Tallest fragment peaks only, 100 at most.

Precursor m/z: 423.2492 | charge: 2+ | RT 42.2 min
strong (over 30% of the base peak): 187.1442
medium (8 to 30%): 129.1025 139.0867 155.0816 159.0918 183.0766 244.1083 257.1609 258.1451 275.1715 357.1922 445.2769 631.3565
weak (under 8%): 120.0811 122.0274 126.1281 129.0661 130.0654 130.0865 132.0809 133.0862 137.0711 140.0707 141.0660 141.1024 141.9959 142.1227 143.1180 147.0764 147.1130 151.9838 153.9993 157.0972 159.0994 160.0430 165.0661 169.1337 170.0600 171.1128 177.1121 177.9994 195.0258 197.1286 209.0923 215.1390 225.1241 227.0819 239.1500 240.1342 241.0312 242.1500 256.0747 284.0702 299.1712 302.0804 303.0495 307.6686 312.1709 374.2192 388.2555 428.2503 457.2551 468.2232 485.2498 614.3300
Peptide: TLWGIQK - 99%
Mods: none
Formula: C40H64N10O10
Calculated mass: 844.4807 Da
Intensity explained: 70%
Bonds covered: 5 of 6
Protein: L-lactate dehydrogenase A chain (LDHA, P00338)
Location: 322-328
Organism: Homo sapiens
Specificity: one end was not made by the enzyme
Assigned peaks:
y_1-H2O 129.10
y_1-NH3 130.09
int GI-CO 143.12
y_1 147.11
imm W 159.09
int GI 171.11
a_2 187.14
b_2-H2O 197.13
b_2 215.14
int IQ 242.15
int WG 244.11
y_2-H2O 257.16
y_2-NH3 258.15
y_2 275.17
int GIQ 299.17
y_5-NH3++ 307.67
int LWG 357.19
y_3 388.26
y_4-NH3 428.25
y_4 445.28
int WGIQ 485.25
y_5-NH3 614.33
y_5 631.36

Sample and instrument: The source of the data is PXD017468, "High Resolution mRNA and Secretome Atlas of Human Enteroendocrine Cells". The sample analysed here came from Homo sapiens. Experimental condition: material: organoid conditioned medium; treatment: forskolin; dose: 10 µM; time: 24 h secretion after 5 days differentiation; extract: 10 kDa filtrate, endogenous peptides. Peptides were produced with trypsin as the protease. Measured on Q Exactive HF (HCD).